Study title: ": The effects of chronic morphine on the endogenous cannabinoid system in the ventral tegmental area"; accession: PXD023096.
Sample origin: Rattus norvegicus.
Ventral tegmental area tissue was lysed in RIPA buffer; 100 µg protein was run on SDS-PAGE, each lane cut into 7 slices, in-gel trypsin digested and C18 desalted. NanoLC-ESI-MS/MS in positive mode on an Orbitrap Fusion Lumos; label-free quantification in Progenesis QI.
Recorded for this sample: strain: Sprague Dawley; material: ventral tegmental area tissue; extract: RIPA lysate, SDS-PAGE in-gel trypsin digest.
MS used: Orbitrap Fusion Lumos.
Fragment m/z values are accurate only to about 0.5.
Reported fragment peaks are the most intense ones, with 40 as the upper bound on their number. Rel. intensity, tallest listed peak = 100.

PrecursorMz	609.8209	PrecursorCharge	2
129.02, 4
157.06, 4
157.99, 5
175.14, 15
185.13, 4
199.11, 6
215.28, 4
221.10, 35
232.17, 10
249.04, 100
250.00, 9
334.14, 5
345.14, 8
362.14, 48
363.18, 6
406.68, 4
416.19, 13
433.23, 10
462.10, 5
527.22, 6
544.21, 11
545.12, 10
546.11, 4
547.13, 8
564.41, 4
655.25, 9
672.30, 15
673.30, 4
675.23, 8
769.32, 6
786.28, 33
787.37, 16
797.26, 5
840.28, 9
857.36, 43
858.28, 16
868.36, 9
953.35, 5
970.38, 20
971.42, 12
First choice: [Ammonia-loss]-QHLANQQALGR
ID confidence: very high, 99%
Calculated monoisotopic mass: 1217.6265 Da
Mass error: +0.6 ppm
Backbone bonds with an ion: 8 of 10
From protein: Laminin subunit beta-2 (Lamb2, P15800)
Organism: Rattus norvegicus
Stretches of unproven order: Q1-H2, A8-L9
Annotated peaks: 157.06 y1-18 | 157.99 y1-17 | 175.14 y1 | 221.10 a2 | 232.17 y2 | 249.04 b2 | 334.14 a3 | 362.14 b3 | 363.18 b3 M+1 | 416.19 y4 | 433.23 b4 | 527.22 y5-17 | 544.21 y5 | 547.13 b5 | 655.25 y6-17 | 672.30 y6 | 673.30 y6 M+1 | 675.23 b6 | 769.32 y7-17 | 786.28 y7 | 787.37 y7 M+1 | 840.28 y8-17 | 857.36 y8 | 858.28 y8 M+1 | 953.35 y9-17 | 970.38 y9 or b9-17